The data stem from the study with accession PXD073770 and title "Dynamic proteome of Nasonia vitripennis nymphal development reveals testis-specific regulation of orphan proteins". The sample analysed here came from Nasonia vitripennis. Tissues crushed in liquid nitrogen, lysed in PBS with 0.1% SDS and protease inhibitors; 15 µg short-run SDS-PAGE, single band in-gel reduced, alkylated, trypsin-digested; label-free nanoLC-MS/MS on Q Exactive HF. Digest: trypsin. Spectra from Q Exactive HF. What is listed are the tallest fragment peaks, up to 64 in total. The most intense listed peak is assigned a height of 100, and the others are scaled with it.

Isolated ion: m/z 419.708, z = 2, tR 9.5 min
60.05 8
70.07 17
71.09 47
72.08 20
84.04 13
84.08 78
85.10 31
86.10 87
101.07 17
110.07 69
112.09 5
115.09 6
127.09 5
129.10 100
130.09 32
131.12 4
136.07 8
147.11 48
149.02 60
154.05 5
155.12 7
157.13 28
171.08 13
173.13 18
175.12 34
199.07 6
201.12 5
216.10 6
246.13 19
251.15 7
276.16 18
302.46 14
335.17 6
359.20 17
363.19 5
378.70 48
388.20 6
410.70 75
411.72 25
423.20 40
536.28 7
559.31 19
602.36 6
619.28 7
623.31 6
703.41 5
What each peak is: 175.12 (y1 +R), 276.16 (y2 +T), 423.20 (y3 +M(ox)), 536.28 (y4 +I), 623.31 (y5 +S), 216.10 (b2 +QS), 359.20 (y3-CH4SO), 559.31 (y5-CH4SO), 199.07 (b2-NH3), 101.07 (a1), 410.70 (p-H2O 2+), 60.05 (immonium S), 84.04 (immonium Q-NH3), 86.10 (immonium L/I), 112.09 (immonium R-NH3)
Best hit: QSSIM(ox)TR
Estimated confidence: firm, 99%
PTMs: oxidation on M5
Cleavages seen: 5 of 6
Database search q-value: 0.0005
Measured neutral mass: 837.401 Da
Stretches of unproven order: Q1-S2